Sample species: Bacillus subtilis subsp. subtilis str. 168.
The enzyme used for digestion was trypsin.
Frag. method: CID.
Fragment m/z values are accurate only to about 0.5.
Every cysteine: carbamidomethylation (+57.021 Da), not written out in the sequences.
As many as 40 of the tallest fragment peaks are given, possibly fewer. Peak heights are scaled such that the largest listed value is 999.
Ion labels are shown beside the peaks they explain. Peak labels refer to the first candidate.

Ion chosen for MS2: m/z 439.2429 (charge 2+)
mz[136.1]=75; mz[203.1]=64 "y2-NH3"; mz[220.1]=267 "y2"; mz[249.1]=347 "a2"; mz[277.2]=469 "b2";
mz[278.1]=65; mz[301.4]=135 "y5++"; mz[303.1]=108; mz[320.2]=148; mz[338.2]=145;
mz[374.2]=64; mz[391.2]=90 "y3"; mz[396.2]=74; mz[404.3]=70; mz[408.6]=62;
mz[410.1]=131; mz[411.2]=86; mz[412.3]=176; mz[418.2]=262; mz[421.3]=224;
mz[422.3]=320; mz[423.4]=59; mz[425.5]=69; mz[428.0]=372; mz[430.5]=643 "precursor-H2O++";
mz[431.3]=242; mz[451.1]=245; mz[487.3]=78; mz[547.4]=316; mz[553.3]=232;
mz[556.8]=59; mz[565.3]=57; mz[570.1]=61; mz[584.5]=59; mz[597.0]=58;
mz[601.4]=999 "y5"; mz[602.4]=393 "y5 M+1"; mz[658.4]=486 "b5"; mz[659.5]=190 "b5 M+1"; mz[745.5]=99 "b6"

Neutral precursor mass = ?
Taking the proton mass 1.00728 off the m/z and then multiplying by 2 gives 876.471 Da.

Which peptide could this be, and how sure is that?
YLPLK(carb)SN
Probability correct: 90%

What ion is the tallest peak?
The ion at m/z 601.4 is y5, corresponding to the last 5 residues (PLKSN), charge 1+.

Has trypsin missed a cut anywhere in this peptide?
Zero missed sites.

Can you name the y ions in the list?
y2, y3 and y5.

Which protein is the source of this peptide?
Sporulation initiation phosphotransferase F (spo0F, P06628), residues 118 to 124.